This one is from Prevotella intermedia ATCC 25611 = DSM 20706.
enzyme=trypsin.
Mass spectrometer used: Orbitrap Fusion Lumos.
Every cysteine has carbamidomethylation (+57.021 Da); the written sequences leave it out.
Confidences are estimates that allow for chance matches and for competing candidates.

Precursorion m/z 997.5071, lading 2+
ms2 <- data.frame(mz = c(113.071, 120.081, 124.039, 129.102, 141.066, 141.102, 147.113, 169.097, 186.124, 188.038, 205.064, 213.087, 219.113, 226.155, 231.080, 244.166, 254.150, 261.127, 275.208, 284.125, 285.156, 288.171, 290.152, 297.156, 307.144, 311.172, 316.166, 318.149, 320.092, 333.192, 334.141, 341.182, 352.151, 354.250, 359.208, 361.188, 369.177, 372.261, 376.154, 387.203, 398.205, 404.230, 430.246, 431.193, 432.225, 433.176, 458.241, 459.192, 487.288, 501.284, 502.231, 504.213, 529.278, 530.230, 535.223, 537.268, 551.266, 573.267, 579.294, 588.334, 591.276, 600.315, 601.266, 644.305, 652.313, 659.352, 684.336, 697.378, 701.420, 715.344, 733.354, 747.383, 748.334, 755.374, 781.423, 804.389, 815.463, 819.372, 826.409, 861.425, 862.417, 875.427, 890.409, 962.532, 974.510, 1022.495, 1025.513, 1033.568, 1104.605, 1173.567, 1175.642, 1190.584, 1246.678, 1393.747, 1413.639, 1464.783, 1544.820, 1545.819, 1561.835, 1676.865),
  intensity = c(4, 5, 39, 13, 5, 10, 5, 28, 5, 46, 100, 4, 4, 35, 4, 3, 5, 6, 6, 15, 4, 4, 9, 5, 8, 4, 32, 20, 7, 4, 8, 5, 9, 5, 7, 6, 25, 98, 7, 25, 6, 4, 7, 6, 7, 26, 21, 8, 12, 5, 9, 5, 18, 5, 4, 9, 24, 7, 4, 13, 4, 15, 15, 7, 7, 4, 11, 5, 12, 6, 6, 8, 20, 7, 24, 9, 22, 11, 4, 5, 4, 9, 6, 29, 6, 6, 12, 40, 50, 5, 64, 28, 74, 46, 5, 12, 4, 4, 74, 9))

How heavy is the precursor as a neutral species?
In daltons, 1993.000, from (m/z − 1.00728) × 2.

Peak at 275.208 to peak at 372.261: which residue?
The two peaks differ by 97.053; this matches proline (P), residue mass 97.053.

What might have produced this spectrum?
GM(ox)LDPAFAAAAFNLTDPKK (99%)

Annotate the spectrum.
147.11 -> y1, 275.21 -> y2, 372.26 -> y3, 487.29 -> y4, 588.33 -> y5, 701.42 -> y6, 815.46 -> y7, 962.53 -> y8, 1033.57 -> y9, 1104.61 -> y10, 1175.64 -> y11, 1246.68 -> y12, 1393.75 -> y13, 697.38 -> y13++, 1464.78 -> y14, 1561.84 -> y15, 781.42 -> y15++, 1676.87 -> y16, 205.06 -> b2, 318.15 -> b3, 433.18 -> b4, 530.23 -> b5, 601.27 -> b6, 748.33 -> b7, 819.37 -> b8, 890.41 -> b9, 129.10 -> y1-H2O, 354.25 -> y3-H2O, 1544.82 -> y15-NH3, 141.07 -> b2-CH4SO, 254.15 -> b3-CH4SO, 369.18 -> b4-CH4SO, 537.27 -> b6-CH4SO, 684.34 -> b7-CH4SO, 755.37 -> b8-CH4SO, 826.41 -> b9-CH4SO, 290.15 -> a3, 502.23 -> a5, 573.27 -> a6, 862.42 -> a9, 141.10 -> PA-CO internal, 169.10 -> PA internal, 213.09 -> DP internal, 219.11 -> AF internal, 226.16 -> PK internal, 261.13 -> M(ox)L internal, 284.13 -> DPA internal, 285.16 -> AAAA internal, 316.17 -> PAF internal, 341.18 -> DPK internal, 361.19 -> AFAA internal, 376.15 -> M(ox)LD internal, 387.20 -> PAFA internal, 431.19 -> DPAF internal, 458.24 -> PAFAA internal, 529.28 -> PAFAAA internal, 120.08 -> immonium F, 1545.82 -> y15-NH3 iso1

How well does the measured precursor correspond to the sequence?
The calculated m/z is 997.5062, so the error is +0.9 ppm.

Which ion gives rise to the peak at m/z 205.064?
m/z 205.064 corresponds to b2, i.e. the first 2 residues (GM), charge 1+.

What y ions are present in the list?
y1, y2, y3, y4, y5, y6, y7, y8, y9, y10, y11, y12, y13, y14, y15 and y16.

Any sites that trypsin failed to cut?
The count is 1, after K18.